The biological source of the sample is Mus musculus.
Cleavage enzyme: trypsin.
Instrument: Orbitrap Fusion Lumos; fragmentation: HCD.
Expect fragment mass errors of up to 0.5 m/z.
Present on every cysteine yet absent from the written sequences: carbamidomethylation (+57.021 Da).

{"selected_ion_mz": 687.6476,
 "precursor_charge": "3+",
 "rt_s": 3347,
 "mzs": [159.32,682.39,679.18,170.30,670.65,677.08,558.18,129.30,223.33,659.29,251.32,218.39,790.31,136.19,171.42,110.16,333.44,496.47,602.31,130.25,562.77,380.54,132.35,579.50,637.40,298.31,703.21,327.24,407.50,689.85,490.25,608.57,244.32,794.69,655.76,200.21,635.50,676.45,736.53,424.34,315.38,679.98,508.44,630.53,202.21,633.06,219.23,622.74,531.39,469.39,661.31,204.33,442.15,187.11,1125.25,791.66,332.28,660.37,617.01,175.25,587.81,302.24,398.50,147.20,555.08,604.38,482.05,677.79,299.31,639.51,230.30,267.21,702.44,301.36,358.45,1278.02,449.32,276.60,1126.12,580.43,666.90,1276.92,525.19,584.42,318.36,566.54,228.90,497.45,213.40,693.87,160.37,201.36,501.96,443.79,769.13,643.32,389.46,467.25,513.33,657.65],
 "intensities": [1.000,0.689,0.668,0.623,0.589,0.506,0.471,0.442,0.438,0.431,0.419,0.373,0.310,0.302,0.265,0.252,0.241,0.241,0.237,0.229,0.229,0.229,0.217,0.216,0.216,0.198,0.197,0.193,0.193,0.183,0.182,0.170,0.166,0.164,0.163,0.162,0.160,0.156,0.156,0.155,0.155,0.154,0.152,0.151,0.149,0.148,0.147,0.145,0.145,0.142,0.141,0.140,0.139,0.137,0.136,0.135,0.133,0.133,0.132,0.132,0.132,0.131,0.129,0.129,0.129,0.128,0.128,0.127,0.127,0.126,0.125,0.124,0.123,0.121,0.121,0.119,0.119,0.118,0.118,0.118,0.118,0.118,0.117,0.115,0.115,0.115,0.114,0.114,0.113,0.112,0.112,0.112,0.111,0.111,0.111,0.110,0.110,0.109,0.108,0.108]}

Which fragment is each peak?
m/z 129.30: y1-H2O
m/z 136.19: immonium Y
m/z 147.20: y1
m/z 159.32: immonium W
m/z 218.39: y2
m/z 298.31: b2-NH3
m/z 315.38: b2
m/z 333.44: y3
m/z 496.47: y4
m/z 659.29: y5
m/z 660.37: y5 M+1
m/z 703.21: y11++
m/z 790.31: y6
m/z 1276.92: y10

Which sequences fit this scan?
1) WQDNIKEEDIMYYDAK	99%

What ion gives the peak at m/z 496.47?
m/z 496.47 corresponds to y4, i.e. the last 4 residues (YDAK), charge 1+.

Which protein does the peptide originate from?
Voltage-dependent calcium channel subunit alpha-2/delta-2 (Cacna2d2, Q6PHS9), residues 153 to 168.

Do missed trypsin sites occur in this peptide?
The number of missed sites is 1: after K6.

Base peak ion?
For m/z 159.32, the assignment is immonium W: the immonium ion of tryptophan.